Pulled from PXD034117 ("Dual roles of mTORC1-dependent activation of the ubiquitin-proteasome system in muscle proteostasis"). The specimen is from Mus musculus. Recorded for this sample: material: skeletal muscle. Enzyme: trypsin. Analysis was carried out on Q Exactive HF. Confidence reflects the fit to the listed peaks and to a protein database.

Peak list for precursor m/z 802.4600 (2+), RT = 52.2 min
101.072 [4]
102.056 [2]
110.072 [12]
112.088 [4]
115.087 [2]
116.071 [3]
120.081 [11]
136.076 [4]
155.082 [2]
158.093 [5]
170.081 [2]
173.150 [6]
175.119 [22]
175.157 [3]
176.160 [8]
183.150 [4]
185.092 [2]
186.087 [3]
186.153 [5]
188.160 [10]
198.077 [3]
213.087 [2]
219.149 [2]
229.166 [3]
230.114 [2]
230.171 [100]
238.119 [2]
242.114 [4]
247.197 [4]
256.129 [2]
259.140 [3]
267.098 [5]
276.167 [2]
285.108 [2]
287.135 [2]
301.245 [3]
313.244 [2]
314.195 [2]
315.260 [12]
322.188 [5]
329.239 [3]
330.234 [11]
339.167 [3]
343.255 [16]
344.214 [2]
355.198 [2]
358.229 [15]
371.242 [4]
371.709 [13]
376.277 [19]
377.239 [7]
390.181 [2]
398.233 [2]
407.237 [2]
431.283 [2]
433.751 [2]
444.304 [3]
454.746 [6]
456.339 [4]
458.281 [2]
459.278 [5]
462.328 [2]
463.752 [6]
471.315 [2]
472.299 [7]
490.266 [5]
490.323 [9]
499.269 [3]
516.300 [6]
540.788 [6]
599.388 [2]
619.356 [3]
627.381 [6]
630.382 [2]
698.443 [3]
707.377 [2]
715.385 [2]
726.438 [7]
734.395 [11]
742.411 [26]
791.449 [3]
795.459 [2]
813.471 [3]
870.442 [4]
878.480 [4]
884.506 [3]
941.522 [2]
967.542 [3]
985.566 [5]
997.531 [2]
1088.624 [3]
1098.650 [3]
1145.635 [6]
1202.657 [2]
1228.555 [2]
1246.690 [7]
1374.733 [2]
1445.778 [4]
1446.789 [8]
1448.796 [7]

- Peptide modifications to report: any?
  Yes. Modification(s): a TMT 6/10/11-plex tag on the N-terminus.

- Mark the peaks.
  101.072 = imm Q, 112.088 = imm R-NH3, 158.093 = y1-NH3, 175.119 = y1, 230.171 = whole tag, 238.119 = internal-TGP-H2O, 256.129 = internal-TGP, 259.140 = y2-NH3, 276.167 = y2, 330.234 = a1, 355.198 = internal-GPIS, 358.229 = b1, 390.181 = y3-NH3, 431.283 = a2, 459.278 = b2, 499.269 = b3-NH3, 516.300 = b3, 619.356 = y5, 698.443 = a5, 726.438 = b5, 791.449 = y7, 795.459 = b6-H2O, 813.471 = b6, 878.480 = y8, 884.506 = b7, 967.542 = b8-H2O, 985.566 = b8, 1088.624 = y10, 1098.650 = b9, 1145.635 = y11, 1246.690 = y12

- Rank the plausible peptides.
  1. [TMT6plex]-QTGPISATLVMTR (confidence 99%)

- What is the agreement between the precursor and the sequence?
  The calculated m/z is 802.4556, so the error is +5.5 ppm.